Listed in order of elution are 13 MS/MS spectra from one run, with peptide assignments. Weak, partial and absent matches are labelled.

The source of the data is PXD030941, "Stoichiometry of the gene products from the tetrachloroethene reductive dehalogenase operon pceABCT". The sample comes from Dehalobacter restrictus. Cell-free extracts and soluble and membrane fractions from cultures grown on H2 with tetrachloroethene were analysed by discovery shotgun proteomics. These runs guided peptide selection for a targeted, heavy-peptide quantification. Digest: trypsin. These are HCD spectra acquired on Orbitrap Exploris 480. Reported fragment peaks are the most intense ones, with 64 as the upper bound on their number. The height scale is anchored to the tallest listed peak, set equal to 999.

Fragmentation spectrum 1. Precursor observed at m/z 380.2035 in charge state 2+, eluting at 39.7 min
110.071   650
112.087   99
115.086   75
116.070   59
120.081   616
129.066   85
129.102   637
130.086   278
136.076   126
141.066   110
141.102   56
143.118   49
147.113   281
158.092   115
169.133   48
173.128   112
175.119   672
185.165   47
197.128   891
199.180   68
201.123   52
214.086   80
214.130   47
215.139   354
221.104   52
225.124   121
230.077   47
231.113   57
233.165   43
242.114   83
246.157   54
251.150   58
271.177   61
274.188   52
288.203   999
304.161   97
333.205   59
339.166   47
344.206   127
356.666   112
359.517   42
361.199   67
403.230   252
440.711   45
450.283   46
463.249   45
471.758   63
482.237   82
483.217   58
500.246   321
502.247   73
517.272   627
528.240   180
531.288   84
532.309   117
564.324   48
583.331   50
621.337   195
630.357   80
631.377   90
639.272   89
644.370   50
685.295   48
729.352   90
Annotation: none
ID: no reliable match
Observed mass: 758.392 Da

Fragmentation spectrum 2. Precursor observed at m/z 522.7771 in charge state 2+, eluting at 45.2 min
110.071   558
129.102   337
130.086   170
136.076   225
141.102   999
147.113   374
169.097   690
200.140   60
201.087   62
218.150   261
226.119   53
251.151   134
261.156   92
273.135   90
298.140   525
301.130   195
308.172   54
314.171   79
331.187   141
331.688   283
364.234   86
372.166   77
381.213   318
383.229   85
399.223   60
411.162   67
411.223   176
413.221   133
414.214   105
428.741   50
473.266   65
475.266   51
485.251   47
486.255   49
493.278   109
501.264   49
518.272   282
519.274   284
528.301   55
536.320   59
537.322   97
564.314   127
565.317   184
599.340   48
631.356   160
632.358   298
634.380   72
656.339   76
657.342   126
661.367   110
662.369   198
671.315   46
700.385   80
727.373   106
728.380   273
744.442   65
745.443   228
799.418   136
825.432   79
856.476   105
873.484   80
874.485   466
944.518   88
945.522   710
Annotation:
110.071,immonium H
129.102,y1-H2O
130.086,y1-NH3
147.113,y1
261.156,y2
411.162,b4
671.315,b6
ID: TDGHLFINK (likely, 75%)
Observed mass: 1043.540 Da

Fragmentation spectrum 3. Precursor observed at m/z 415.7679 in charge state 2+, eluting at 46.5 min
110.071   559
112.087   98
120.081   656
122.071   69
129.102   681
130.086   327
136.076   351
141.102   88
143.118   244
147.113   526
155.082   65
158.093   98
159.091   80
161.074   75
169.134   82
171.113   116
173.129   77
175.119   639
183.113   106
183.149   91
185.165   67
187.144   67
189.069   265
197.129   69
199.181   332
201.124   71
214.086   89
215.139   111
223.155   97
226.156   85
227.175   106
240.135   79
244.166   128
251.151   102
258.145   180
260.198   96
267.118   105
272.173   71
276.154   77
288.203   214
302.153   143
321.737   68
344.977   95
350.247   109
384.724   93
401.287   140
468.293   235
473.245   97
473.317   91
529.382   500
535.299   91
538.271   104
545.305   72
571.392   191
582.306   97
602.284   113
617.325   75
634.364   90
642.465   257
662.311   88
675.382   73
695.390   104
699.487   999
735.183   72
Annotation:
112.087,immonium R-NH3
129.102,y1-H2O
130.086,y1-NH3
147.113,y1
161.074,a2
189.069,b2
302.153,b3
321.737,y5^2+
350.247,y6^2+
529.382,y4
642.465,y5
699.487,y6
ID: MGLIIRK (long shot, 35%)
Observed mass: 829.521 Da

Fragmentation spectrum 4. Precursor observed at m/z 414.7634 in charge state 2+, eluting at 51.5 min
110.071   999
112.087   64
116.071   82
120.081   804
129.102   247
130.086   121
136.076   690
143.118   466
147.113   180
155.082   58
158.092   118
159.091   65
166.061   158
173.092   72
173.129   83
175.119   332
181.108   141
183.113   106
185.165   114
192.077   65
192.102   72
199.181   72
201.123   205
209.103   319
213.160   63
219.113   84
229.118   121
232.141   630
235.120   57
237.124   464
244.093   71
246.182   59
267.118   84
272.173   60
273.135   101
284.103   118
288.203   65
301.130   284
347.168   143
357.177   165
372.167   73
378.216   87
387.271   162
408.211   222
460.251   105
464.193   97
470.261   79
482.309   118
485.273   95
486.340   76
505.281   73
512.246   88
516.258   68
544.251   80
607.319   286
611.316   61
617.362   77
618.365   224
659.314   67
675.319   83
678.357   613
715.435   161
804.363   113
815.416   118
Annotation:
129.102,y1-H2O
130.086,y1-NH3
147.113,y1
201.123,a2
229.118,b2
246.182,y2
357.177,b3
470.261,b4
715.435,y6
ID: LDQLIVK (very likely, 85%)
Elemental formula: C38H69N9O11 | Error: +0.7 ppm | Matched intensity: 12% | Observed mass: 827.512 Da

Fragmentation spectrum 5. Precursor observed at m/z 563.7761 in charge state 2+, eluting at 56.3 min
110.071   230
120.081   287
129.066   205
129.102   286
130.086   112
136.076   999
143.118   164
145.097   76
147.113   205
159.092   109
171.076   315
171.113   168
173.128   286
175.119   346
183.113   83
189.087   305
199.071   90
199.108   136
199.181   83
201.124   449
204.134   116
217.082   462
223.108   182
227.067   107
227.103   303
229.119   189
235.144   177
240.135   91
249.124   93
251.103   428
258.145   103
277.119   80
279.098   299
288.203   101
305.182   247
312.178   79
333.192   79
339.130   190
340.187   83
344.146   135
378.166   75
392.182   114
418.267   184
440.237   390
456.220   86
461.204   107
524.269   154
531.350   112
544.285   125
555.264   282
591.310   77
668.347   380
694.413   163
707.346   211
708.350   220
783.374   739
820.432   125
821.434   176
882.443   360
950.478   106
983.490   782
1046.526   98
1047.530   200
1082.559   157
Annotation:
129.102,y1-H2O
130.086,y1-NH3
136.076,immonium Y
147.113,y1
204.134,y2
217.082,a2
227.067,b2-H2O
305.182,y3
418.267,y4
531.350,y5
555.264,precursor-NH3^2+
694.413,y6
ID: EDGMYIITGK (near certain, 98%)
Elemental formula: C49H79N11O17S | Error: +0.0 ppm | Matched intensity: 24% | From protein: GTPase Obg (obgE, A0A857DEL4) | Location: 358-367 | Observed mass: 1125.538 Da

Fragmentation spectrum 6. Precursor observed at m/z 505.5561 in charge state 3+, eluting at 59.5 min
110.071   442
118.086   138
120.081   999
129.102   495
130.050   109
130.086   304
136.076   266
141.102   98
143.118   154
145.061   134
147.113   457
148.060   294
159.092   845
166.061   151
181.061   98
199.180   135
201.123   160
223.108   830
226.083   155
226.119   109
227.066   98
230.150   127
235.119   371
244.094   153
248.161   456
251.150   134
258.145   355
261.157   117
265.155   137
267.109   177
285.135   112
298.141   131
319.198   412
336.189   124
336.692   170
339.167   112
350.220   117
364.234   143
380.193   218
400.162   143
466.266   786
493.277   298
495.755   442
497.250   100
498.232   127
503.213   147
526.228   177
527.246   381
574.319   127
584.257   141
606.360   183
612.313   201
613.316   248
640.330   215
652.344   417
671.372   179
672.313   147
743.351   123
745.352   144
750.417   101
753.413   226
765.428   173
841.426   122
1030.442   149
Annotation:
110.071,immonium H
120.081,immonium F
129.102,y1-H2O
130.086,y1-NH3
136.076,immonium Y
147.113,y1
159.092,immonium W
223.108,a2
584.257,y8^2+
1030.442,y7
ID: SYPHFWQDFC[Carbamidomethyl]K (toss-up, 50%)
Observed mass: 1513.646 Da
Likely interfering peptide: SGLLIHELE/2 at m/z 505.78, with b2 145.061, y1 148.060, b3 258.145, y4 527.246, y5 640.330, b7 750.417, y6 753.413

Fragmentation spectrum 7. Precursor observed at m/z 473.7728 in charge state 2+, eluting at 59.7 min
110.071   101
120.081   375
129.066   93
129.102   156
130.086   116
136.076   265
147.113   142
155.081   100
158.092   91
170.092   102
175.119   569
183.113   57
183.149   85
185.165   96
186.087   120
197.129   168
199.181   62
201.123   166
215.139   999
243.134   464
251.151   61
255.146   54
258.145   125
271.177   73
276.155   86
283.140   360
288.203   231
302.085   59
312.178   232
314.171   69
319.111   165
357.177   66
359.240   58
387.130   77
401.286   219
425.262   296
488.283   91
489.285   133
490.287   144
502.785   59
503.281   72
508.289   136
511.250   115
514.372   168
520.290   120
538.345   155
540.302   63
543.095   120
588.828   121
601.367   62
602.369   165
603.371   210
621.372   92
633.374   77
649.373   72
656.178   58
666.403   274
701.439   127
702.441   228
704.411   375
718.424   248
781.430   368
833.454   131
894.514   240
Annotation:
158.092,y1-NH3
175.119,y1
215.139,a2
243.134,b2
314.171,b3
520.290,y4
633.374,y5
704.411,y6
833.454,y7
ID: LEALTLMR (very likely, 85%)
Elemental formula: C41H75N11O12S | Error: -0.7 ppm | Matched intensity: 27% | From protein: endopeptidase La (lonC, A0A857DKA6) | Location: 56-63 | Observed mass: 945.531 Da

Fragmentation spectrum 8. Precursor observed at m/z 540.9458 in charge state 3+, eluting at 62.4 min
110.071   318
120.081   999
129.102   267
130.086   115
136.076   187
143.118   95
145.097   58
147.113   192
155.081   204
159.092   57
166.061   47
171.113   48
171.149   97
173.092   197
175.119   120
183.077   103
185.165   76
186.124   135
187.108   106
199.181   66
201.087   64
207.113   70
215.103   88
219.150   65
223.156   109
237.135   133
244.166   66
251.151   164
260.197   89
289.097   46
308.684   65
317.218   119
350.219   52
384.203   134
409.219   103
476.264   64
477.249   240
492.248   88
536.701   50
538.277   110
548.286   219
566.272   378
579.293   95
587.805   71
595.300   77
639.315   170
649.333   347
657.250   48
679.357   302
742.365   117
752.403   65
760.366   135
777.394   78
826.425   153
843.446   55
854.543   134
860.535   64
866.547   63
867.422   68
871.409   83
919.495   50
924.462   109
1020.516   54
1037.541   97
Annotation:
110.071,immonium H
120.081,immonium F
129.102,y1-H2O
130.086,y1-NH3
143.118,internal-GL-CO
147.113,y1
171.113,internal-GL
173.092,a2
183.077,b2-H2O
201.087,b2
237.135,internal-VH
260.197,y2
289.097,internal-AC[Carbamidomethyl]G
317.218,y3
350.219,internal-VHL
384.203,internal-FVH
477.249,y4
548.286,y5
566.272,b5-H2O
579.293,y10-NH3^2+
587.805,y10^2+
649.333,y6
679.357,b6-H2O
760.366,y7-NH3
777.394,y7
826.425,b7-H2O
924.462,y8
1020.516,y9-NH3
1037.541,y9
ID: EAFVHLFQTAC[Carbamidomethyl]GLK (near certain, 99%)
Elemental formula: C74H113N19O20S | Error: +1.6 ppm | Matched intensity: 62% | From protein: Glutamyl-tRNA reductase (hemA, A0A857DM34) | Location: 96-109 | Observed mass: 1619.816 Da
Likely interfering peptide: HLTTEGIEFWYAR/3 at m/z 541.60, with y1 175.119, b2 251.151, y3 409.219, y4 595.300, y5 742.365, y6 871.409

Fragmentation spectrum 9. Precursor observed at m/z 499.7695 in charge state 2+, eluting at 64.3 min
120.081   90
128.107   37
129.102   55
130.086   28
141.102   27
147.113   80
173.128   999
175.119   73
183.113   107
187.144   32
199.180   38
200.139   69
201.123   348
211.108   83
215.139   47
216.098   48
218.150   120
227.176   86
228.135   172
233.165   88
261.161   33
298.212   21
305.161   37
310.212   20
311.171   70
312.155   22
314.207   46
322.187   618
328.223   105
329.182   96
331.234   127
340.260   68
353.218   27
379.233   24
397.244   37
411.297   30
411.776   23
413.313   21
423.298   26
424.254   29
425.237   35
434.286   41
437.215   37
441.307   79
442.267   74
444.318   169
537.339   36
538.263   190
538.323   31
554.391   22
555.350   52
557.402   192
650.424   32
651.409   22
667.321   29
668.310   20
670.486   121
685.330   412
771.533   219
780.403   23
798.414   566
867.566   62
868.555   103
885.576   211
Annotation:
120.081,immonium F
173.128,a2
175.119,y1
183.113,b2-H2O
199.180,internal-IL-CO
201.123,b2
227.176,internal-IL
233.165,internal-LF-CO
261.161,internal-LF
305.161,y2-NH3
314.207,b3
322.187,y2
437.215,y3
538.263,y4
667.321,y5-H2O
668.310,y5-NH3
685.330,y5
780.403,y6-H2O
798.414,y6
ID: SILFTDFR (very likely, 95%)
Elemental formula: C47H71N11O13 | Error: +1.2 ppm | Matched intensity: 56% | From protein: M24 family metallopeptidase (GQ588_06830, A0A857DHJ2) | Location: 46-53 | Observed mass: 997.524 Da

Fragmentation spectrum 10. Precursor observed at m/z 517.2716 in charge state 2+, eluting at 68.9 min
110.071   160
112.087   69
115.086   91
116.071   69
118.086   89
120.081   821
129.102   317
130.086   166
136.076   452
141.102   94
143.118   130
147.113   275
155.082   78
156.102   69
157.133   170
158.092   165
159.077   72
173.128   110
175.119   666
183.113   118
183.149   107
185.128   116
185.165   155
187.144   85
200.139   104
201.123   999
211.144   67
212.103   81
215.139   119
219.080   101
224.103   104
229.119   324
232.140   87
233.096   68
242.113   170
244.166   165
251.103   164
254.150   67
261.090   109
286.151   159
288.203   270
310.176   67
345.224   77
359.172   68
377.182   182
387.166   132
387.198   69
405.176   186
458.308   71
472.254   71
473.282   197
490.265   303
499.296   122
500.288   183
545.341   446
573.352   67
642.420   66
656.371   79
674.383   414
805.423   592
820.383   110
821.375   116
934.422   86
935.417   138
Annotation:
112.087,immonium R-NH3
158.092,y1-NH3
175.119,y1
201.123,a2
229.119,b2
232.140,y2
345.224,y3
458.308,y4
545.341,y5
656.371,y6-H2O
674.383,y6
805.423,y7
ID: DIMESLLGR (near certain, 99%)
Elemental formula: C43H76N12O15S | Error: +1.2 ppm | Matched intensity: 34% | From protein: Chromosome partition protein Smc (smc, A0A857DN89) | Location: 626-634 | Observed mass: 1032.529 Da

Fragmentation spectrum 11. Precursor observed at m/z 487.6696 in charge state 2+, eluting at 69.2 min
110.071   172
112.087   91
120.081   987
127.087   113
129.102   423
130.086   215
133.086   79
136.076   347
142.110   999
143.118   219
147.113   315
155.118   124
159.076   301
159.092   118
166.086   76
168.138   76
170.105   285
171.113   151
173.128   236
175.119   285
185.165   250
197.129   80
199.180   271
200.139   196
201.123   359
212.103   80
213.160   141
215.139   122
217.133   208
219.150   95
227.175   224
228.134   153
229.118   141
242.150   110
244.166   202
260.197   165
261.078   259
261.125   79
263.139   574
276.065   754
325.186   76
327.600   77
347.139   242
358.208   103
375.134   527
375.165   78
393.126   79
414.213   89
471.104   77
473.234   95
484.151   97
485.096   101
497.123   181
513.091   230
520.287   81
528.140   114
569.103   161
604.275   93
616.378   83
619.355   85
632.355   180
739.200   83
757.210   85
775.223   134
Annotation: none
ID: no peptide assigned
Observed mass: 973.325 Da

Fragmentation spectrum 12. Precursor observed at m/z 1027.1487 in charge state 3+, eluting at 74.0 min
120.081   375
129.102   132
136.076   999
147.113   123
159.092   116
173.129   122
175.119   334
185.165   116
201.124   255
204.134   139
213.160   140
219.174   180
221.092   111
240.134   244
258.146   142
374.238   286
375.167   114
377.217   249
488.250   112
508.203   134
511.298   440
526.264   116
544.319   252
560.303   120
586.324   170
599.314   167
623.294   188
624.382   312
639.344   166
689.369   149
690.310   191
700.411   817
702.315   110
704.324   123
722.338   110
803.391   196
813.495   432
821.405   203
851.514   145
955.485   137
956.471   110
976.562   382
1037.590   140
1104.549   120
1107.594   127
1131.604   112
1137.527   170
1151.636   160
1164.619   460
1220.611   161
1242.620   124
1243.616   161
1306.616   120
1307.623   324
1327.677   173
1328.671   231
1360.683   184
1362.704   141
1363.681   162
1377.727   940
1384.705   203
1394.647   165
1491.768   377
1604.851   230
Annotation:
120.081,immonium F
136.076,immonium Y
159.092,immonium W
175.119,y1
544.319,y4
700.411,y6
813.495,y7
956.471,b9-H2O
976.562,y8
1107.594,y9
1164.619,y10
1327.677,y11
1328.671,y11 13C
1384.705,y12
ID: GPTWANSLFEDNAEYGYGMYLGVQQIR (very likely, 90%)
Elemental formula: C139H199N35O43S | Error: +2.0 ppm | Matched intensity: 35% | From protein: Pyruvate:ferredoxin oxidoreductase (nifJ, A0A857DFJ8) | Location: 864-890 | Observed mass: 3078.424 Da

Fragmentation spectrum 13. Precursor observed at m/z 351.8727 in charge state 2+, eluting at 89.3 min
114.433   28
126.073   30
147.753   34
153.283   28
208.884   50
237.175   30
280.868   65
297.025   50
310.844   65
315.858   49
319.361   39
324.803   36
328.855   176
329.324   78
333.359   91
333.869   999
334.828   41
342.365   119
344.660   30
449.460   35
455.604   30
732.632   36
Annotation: none
ID: unassigned
Observed mass: 701.731 Da